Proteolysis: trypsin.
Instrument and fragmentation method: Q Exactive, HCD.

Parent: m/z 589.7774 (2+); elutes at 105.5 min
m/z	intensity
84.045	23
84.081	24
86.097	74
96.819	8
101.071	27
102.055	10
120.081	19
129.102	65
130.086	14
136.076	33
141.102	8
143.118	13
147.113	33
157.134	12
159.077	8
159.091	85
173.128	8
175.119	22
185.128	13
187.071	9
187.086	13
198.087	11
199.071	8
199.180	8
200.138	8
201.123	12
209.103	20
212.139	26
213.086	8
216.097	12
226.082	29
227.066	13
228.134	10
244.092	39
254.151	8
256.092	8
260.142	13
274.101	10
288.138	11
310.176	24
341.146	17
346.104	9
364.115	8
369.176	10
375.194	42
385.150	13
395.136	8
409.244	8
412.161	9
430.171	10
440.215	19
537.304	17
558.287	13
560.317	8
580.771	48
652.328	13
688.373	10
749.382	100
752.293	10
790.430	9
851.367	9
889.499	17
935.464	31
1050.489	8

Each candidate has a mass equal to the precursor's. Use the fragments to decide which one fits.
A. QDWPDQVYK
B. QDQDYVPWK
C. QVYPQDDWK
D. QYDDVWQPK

Best fit: A

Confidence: 99%
Peak annotations:
147.113: y1
310.176: y2
409.244: y3
537.304: y4
652.328: y5
749.382: y6
375.194: y6²⁺
935.464: y7
1050.489: y8
244.092: b2
430.171: b3
129.102: y1-H2O
130.086: y1-NH3
226.082: b2-H2O
227.066: b2-NH3
412.161: b3-H2O
752.293: b6-H2O
851.367: b7-H2O
101.071: a1
216.097: a2
580.771: parent-H2O²⁺
200.138: internal QV-CO
213.086: internal PD
228.134: internal QV
341.146: internal PDQ
440.215: internal PDQV
84.045: Imm-Q-NH3
84.081: Imm-K-NH3
136.076: Imm-Y
159.091: Imm-W